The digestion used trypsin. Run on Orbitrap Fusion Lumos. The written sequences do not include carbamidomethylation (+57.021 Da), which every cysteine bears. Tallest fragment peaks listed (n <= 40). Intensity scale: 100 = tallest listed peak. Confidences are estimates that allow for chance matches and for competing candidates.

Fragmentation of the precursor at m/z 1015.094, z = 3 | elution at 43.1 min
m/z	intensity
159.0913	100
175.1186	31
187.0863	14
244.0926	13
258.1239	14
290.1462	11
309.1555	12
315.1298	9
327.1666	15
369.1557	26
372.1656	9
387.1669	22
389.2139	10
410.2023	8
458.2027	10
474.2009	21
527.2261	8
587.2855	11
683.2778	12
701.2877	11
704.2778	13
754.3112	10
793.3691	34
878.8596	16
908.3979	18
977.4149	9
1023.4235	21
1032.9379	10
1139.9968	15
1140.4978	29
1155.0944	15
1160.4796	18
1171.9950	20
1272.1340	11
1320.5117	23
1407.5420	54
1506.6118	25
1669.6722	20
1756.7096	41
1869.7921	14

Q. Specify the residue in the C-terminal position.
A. Arginine (R).

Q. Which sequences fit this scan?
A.
1. EAWANEPTQM[Oxidation]ISYVSCHDDMCLVDR (confidence 99%)

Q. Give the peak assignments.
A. 175.12 (y1) | 290.15 (y2) | 389.21 (y3) | 793.37 (y6) | 908.40 (y7) | 1023.42 (y8) | 1160.48 (y9) | 1320.51 (y10) | 1407.54 (y11) | 704.28 (y11 2+) | 1506.61 (y12) | 1669.67 (y13) | 1756.71 (y14) | 878.86 (y14 2+) | 1869.79 (y15) | 1172.00 (y19 2+) | 387.17 (b3) | 458.20 (b4) | 701.29 (b6) | 1140.00 (y19-CH4SO 2+) | 369.16 (b3-H2O) | 683.28 (b6-H2O) | 244.09 (internal-NE) | 258.12 (internal-AW) | 309.16 (internal-PTQ-H2O) | 315.13 (internal-ANE) | 327.17 (internal-PTQ) | 372.17 (internal-WAN) | 474.20 (internal-PTQM[Oxidation]) | 587.29 (internal-PTQM[Oxidation]I) | 159.09 (W immonium) | 1140.50 (y19-CH4SO 2+ M+1)

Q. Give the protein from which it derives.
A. Type I pullulanase (pulA, A0A2G9IGI2), residues 432 to 456 (other genes whose proteins hold it: 2).

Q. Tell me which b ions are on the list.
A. b3, b4 and b6.

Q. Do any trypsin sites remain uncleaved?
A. No.